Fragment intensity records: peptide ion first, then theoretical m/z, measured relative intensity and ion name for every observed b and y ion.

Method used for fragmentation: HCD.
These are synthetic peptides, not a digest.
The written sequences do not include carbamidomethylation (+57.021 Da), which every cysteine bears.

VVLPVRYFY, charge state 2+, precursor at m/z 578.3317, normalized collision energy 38
182.081	8 = y1
199.144	71 = b2
312.228	2 = b3
329.150	2 = y2
422.721	23 = y6++
648.314	9 = y4
747.382	14 = y5
844.435	100 = y6
957.519	37 = y7
1056.588	4 = y8

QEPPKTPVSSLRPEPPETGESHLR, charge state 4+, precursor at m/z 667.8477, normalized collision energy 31
175.119	24 = y1
213.135	7 = y3++
256.651	14 = y4++
258.108	48 = b2
288.203	14 = y2
321.172	5 = y5++
349.683	24 = y6++
355.161	14 = b3
400.206	40 = y7++
425.262	17 = y3
512.294	43 = y4
548.630	5 = b15+++
561.781	26 = y10++
641.337	21 = y5
663.345	50 = y18+++
681.357	5 = b6
697.027	7 = y19+++
698.358	76 = y6
772.077	10 = y21+++
773.915	21 = b14++
799.406	83 = y7
804.427	100 = y22+++
809.421	5 = y14++
852.937	12 = y15++
896.453	57 = y16++
928.448	21 = y8
935.489	10 = b17++
945.987	10 = y17++
986.013	7 = b18++
994.513	52 = y18++
1025.501	17 = y9
1045.037	14 = y19++
1122.554	12 = y10
1157.611	7 = y21++

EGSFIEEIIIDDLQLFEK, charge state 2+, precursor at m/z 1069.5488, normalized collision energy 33
276.155	16 = y2
421.172	18 = b4
423.224	43 = y3
534.256	12 = b5
536.308	61 = y4
663.298	18 = b6
664.366	39 = y5
777.451	19 = y6
792.341	22 = b7
892.477	37 = y7
905.425	15 = b8
1007.504	64 = y8
1120.589	75 = y9
1233.672	100 = y10
1346.757	44 = y11
1475.799	16 = y12
1604.842	22 = y13

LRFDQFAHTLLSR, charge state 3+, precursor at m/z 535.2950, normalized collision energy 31
175.119	13 = y1
262.151	6 = y2
270.192	4 = b2
330.677	9 = b5++
363.716	45 = y6++
375.235	17 = y3
399.235	9 = y7++
404.211	6 = b6++
439.730	4 = b7++
472.769	4 = y8++
488.319	43 = y4
508.259	38 = b8++
532.288	32 = b4
536.799	15 = y9++
558.783	23 = b9++
589.367	100 = y5
615.325	9 = b10++
660.346	34 = b5
667.846	9 = y11++
671.867	4 = b11++
715.383	2 = b12++
726.426	43 = y6
797.463	11 = y7
807.415	26 = b6
878.452	60 = b7

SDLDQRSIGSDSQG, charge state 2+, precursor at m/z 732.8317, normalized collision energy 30
203.066	42 = b2
204.098	42 = y2
291.130	30 = y3
316.150	23 = b3
431.177	22 = b4
550.210	15 = y6
715.337	43 = b6
802.369	27 = b7
906.428	13 = y9
915.453	100 = b8
972.474	54 = b9
1034.486	19 = y10
1059.506	33 = b10
1174.533	68 = b11
1261.566	39 = b12

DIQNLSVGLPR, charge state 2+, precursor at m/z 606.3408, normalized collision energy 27
175.119	2 = y1
229.118	22 = b2
272.172	46 = y2
357.177	17 = b3
385.256	10 = y3
442.277	54 = y4
471.220	22 = b4
492.285	16 = y9++
541.346	27 = y5
584.304	26 = b5
628.378	100 = y6
671.336	3 = b6
741.462	27 = y7
827.426	3 = b8
855.505	51 = y8
940.510	1 = b9
983.563	21 = y9

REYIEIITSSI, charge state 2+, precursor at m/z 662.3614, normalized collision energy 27
132.102	13 = y1
219.134	50 = y2
306.166	16 = y3
346.174	1 = b5++
402.716	23 = b6++
407.214	21 = y4
459.258	41 = b7++
509.782	44 = b8++
520.298	8 = y5
562.298	7 = b4
633.382	2 = y6
691.341	29 = b5
804.425	89 = b6
917.509	100 = b7
1018.557	47 = b8
1105.589	38 = b9
1192.621	15 = b10

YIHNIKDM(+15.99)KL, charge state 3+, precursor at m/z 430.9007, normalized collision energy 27
132.102	10 = y1
260.197	6 = y2
277.155	7 = b2
407.232	8 = y3
414.214	4 = b3
439.244	5 = y7++
442.735	12 = b7++
507.774	100 = y8++
522.259	6 = y4
528.257	4 = b4
564.316	27 = y9++
580.300	5 = b9++
641.341	2 = b5
650.354	4 = y5
763.438	3 = y6
877.481	8 = y7

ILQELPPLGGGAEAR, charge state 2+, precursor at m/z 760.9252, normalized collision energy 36
175.119	4 = y1
227.175	7 = b2
246.156	7 = y2
355.234	9 = b3
414.222	4 = y9++
462.749	17 = y10++
484.277	11 = b4
560.279	2 = y6
617.300	8 = y7
730.384	4 = y8
827.437	13 = y9
924.490	100 = y10
1037.574	9 = y11
1166.616	5 = y12
1294.675	1 = y13

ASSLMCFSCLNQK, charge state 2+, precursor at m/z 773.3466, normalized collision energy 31
147.113	9 = y1
159.076	8 = b2
246.108	15 = b3
275.171	9 = y2
359.193	18 = b4
389.214	39 = y3
490.233	7 = b5
502.298	17 = y4
528.734	7 = y8++
594.254	7 = y9++
650.264	3 = b6
650.796	1 = y10++
662.329	23 = y5
749.361	55 = y6
896.429	57 = y7
1056.460	100 = y8
1187.501	65 = y9
1300.585	6 = y10
1387.617	5 = y11

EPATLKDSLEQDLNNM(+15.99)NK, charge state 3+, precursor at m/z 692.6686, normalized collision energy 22
147.113	7 = y1
261.156	11 = y2
318.642	2 = y5++
375.184	15 = y6++
408.191	11 = y3
432.698	9 = y7++
496.727	46 = y8++
522.234	30 = y4
542.780	6 = b10++
561.248	19 = y9++
606.809	6 = b11++
617.790	2 = y10++
636.277	100 = y5
664.322	11 = b12++
718.820	2 = y12++
720.864	6 = b13++
749.361	48 = y6
777.886	2 = b14++
782.867	20 = y13++
839.409	20 = y14++
864.388	72 = y7
889.933	9 = y15++
925.452	11 = y16++
955.509	4 = b9
992.447	39 = y8
1084.552	6 = b10
1121.489	9 = y9